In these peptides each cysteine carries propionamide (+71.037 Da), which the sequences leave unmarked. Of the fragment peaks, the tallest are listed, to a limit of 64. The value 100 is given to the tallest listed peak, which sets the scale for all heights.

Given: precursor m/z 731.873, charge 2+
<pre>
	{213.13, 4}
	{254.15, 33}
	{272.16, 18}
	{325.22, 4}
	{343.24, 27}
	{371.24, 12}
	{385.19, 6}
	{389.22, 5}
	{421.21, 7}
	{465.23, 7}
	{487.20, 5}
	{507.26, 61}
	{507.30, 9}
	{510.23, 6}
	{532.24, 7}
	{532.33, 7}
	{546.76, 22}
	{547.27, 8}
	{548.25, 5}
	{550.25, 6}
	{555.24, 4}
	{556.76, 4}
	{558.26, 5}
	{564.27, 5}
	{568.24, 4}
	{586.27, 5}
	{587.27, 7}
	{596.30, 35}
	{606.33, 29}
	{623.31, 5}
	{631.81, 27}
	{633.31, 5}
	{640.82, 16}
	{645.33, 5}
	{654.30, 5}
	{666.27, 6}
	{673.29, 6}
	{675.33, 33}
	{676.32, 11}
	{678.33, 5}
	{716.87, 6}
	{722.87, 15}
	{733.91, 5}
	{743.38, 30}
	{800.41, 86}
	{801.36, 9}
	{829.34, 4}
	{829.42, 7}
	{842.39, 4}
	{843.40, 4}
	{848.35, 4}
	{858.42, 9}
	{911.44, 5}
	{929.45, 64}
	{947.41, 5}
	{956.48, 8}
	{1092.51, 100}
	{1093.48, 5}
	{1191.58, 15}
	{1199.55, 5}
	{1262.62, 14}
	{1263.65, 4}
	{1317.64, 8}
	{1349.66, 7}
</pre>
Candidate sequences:
#1 LSAVYEGHVSCVK	99%
Modified residues: only the fixed ones | Chemical formula: C64H103N17O20S | Calculated mass: 1461.7286 Da | Backbone bonds with an ion: 9 of 12 | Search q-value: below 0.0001 | Specificity: one end was not made by the enzyme | Order not shown by the fragments: S10-K13
Fragment annotation:
254.15: b(3)-H2O+
272.16: b(3)+
421.21: int SAVY
465.23: y(8)++
507.26: y(4)+
546.76: y(9)++
596.30: y(10)++
606.33: y(5)+
623.31: y(11)-NH3++
631.81: y(11)++
645.33: b(6)-H2O+
675.33: y(12)++
722.87: precursor-H2O++
743.38: y(6)+
800.41: y(7)+
911.44: y(8)-H2O+
929.45: y(8)+
956.48: b(9)+
1092.51: y(9)+
1191.58: y(10)+
1199.55: b(11)-H2O+
1262.62: y(11)+
1349.66: y(12)+

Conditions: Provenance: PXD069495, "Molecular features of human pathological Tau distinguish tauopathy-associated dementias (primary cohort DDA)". Organism(s): Homo sapiens. Sample details: material: cerebral cortex; clinical group: chronic traumatic encephalopathy; extract: sarkosyl-insoluble fraction. The protease here was trypsin. The instrument used was timsTOF Pro.